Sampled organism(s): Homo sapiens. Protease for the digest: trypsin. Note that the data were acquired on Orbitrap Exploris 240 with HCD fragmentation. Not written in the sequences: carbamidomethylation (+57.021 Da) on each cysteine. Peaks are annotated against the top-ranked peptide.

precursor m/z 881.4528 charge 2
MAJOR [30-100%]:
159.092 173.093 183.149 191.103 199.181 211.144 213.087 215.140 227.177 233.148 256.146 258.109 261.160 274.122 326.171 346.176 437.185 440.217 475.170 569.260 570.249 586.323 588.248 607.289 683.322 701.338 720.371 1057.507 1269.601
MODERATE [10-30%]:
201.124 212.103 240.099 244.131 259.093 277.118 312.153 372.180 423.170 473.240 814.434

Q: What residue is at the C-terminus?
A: Threonine, written T.

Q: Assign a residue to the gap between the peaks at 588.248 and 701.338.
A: The gap is 113.090, which matches leucine or isoleucine (L/I), residue mass 113.084.

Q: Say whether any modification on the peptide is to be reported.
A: No modification to report.

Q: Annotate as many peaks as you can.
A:
y2+ +LT	233.148
b2+ +LS	201.124
b5+ +EEE	588.248
b6+ +I	701.338
b7+ +L	814.434
b9+ +EN	1057.507
b11+ +PD	1269.601
y2-H2O+	215.140
b3-H2O+	312.153
b5-H2O+	570.249
b6-H2O+	683.322
PDL internal	326.171
EEI internal	372.180
NPDL internal	440.217
PDLF internal	473.240
SEEE internal	475.170
PDLFL internal	586.323

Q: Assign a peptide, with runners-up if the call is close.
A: LSEEEILENPDLFLT, probability 90%